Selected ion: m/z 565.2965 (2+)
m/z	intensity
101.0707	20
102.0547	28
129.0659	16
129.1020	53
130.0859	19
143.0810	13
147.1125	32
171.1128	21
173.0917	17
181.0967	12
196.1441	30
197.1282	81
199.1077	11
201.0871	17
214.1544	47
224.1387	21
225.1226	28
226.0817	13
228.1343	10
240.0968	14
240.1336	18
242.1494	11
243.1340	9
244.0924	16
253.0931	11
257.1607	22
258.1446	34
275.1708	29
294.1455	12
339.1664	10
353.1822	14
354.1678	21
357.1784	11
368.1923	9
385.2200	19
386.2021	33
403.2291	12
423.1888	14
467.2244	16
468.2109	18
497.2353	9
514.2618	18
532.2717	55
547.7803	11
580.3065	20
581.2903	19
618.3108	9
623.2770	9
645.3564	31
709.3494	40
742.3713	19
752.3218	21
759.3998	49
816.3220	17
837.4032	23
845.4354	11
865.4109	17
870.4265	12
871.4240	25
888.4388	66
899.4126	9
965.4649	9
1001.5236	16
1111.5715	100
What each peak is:
y1 +K 147.11
y2 +Q 275.17
y3 +Q 403.23
y4 +E 532.27
y5 +L 645.36
y6 +N 759.40
y7 +E 888.44
y8 +L 1001.52
b2 +QL 242.15
y1-H2O 129.10
y1-NH3 130.09
y2-H2O 257.16
y2-NH3 258.14
y3-H2O 385.22
y3-NH3 386.20
y4-H2O 514.26
y6-NH3 742.37
y7-H2O 870.43
b2-H2O 224.14
b2-NH3 225.12
b3-H2O 353.18
b3-NH3 354.17
b4-H2O 467.22
b4-NH3 468.21
b5-H2O 580.31
b5-NH3 581.29
b6-H2O 709.35
b7-H2O 837.40
b8-H2O 965.46
a1 101.07
a2 214.15
internal-EN-H2O 226.08
internal-NL 228.13
internal-LE 243.13
internal-EN 244.09
internal-LEN-H2O 339.17
internal-LEN 357.18
imm. E 102.05
Rank 1: QLENLEQQK
Match confidence: 99%
Mods: none
Elemental formula: C47H80N14O18
Share of listed intensity explained: 63%
Cleavages seen: 8 of 8
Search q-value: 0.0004

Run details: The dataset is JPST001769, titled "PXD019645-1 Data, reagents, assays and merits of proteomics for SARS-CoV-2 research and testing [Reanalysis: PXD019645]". Proteins were proteolysed with trypsin. MS instrument: Orbitrap Fusion Lumos.